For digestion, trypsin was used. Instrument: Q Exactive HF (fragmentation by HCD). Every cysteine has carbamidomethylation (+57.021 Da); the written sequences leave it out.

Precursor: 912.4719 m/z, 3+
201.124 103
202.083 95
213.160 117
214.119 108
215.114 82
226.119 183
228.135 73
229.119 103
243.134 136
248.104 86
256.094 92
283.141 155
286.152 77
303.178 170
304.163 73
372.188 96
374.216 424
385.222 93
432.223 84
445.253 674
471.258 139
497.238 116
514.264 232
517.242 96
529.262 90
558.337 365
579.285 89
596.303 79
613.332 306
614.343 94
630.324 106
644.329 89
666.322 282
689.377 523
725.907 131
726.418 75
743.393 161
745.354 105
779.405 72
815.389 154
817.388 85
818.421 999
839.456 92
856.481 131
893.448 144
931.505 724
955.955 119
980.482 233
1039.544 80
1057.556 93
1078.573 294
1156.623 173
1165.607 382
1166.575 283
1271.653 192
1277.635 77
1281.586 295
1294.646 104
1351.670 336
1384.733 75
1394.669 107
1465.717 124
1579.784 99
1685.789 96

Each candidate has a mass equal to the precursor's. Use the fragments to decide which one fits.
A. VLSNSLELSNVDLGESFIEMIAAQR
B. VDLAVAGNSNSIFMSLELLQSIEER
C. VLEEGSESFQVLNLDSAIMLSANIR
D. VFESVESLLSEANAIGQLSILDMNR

A
The b and y ions that match come to 19 for A, 1 for B, 1 for C and 0 for D.

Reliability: 0.99
Peak labels:
818.421 y7
931.505 y8
445.253 y4
689.377 y6
374.216 y3
1165.607 y10
558.337 y5
1351.670 y12
1078.573 y9
1271.653 b12
1156.623 b11
303.178 y2
743.393 b7
243.134 internal-LE
856.481 b8
213.160 b2
214.119 internal-NV
1294.646 y11
201.124 internal-LS
229.119 internal-DL
1579.784 y14
202.083 internal-SN
1057.556 b10
839.456 b8-NH3
1039.544 b10-H2O
286.152 y2-NH3
1384.733 b13